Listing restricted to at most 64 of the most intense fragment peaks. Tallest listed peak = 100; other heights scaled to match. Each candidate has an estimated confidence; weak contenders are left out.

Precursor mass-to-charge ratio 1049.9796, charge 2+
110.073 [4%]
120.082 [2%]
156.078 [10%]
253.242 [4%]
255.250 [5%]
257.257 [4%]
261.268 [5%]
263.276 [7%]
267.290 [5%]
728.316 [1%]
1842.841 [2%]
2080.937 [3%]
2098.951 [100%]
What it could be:
1. [+304.2071]-EAESC[+57.0215]DC[+57.0215]LQGFQLTH	60%
What each peak is: immonium H 110.073; immonium F 120.082; y1 156.078; b13 1842.841; precursor 2098.951

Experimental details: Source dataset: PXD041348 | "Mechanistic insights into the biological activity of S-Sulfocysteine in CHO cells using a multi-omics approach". Sampled organism(s): Cricetulus griseus. Recorded for this sample: run type: fraction series; strain: CHO-K1 GS; material: cells; extract: tryptic peptides, high pH reversed-phase fraction; fraction: fraction 1. Proteolysis: trypsin. The data come from timsTOF Pro.